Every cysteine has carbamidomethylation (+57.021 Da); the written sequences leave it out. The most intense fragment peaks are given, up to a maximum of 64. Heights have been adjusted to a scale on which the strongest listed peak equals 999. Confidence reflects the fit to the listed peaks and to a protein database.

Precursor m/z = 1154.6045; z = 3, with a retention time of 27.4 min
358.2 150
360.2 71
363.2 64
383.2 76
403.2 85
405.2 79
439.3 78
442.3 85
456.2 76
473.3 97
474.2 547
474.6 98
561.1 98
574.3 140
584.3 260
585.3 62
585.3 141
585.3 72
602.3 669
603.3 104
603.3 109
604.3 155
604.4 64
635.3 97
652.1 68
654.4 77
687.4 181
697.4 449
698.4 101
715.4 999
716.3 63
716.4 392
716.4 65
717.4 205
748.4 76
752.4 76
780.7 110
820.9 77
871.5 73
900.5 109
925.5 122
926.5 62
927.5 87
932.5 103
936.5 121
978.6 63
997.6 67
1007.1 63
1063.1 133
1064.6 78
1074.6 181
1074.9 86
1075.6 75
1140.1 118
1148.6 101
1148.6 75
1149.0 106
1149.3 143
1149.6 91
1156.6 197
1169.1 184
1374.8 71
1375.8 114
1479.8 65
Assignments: b6²⁺ (358.2), b3 (403.2), y3 (405.2), b4-H2O (456.2), b4 (474.2), a5 (574.3), b5-H2O (584.3), b5 (602.3), b5 M+1 (603.3), y5 (635.3), a6 (687.4), b6-H2O (697.4), b6 (715.4), b6 M+1 (716.3), y6 (748.4), b8 or b17²⁺ (925.5), y19²⁺ (1063.1), y9-NH3 (1074.6), precursor-H2O³⁺ (1149.0), y21²⁺ (1169.1)
Ranked matches:
* ELCAQLPITVLVNNVGQSHSIPVPFLETEEK (0.90)
Modifications: only the fixed ones; Precursor error: +0.1 ppm; Share of listed intensity explained: 52%; Backbone bonds with an ion: 9 of 30; Order taken from the database: E1-C3, P7-V10, L11-V12, N13-F25, E27-T28, E29-K31

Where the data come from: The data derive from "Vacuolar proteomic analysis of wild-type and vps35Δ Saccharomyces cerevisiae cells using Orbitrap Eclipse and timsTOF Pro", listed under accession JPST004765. Sample organism: Saccharomyces cerevisiae. The sample: strain: BY4741; material: isolated vacuoles; genotype: vps35 deletion; time: stationary phase. Cleaved with trypsin. Fragments were measured at unit resolution, so match them within 0.5 m/z.